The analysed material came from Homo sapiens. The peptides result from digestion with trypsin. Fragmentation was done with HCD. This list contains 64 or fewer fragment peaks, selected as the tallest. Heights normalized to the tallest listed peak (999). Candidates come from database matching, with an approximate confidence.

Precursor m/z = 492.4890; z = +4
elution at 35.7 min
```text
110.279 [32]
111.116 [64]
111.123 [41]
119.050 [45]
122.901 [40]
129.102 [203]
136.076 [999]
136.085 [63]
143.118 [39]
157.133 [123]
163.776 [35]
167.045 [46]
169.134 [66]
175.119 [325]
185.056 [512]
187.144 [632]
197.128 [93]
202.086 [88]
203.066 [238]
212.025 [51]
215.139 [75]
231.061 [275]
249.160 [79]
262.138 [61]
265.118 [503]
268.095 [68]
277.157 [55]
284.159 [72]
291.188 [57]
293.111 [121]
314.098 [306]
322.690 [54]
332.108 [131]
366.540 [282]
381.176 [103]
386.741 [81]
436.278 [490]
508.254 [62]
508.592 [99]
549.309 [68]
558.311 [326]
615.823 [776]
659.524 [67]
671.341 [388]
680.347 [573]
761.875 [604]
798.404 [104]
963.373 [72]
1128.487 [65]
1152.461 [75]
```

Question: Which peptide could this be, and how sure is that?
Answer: DDTIYEDEDVKEAIRR
Posterior probability: 99%

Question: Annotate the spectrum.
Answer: imm. Y at 136.08 | y10++ at 615.82 | int TI-CO at 187.14 | y12++ at 761.88 | y11++ at 680.35 | int YE-CO at 265.12 | y7++ at 436.28 | y11-H2O++ at 671.34 | y9++ at 558.31 | y1 at 175.12 | b3-H2O at 314.10 | b2 at 231.06 | a2 at 203.07 | b3 at 332.11 | int YE at 293.11 | y12+++ M+1 at 508.59 | int TI-H2O at 197.13 | y6++ at 386.74 | int TI at 215.14 | y9-H2O++ at 549.31 | y12+++ at 508.25 | y7+++ at 291.19 | y5++ at 322.69

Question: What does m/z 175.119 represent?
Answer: What appears at m/z 175.119 is y1, namely the last residue (R), charge 1+.

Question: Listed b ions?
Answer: b2 and b3.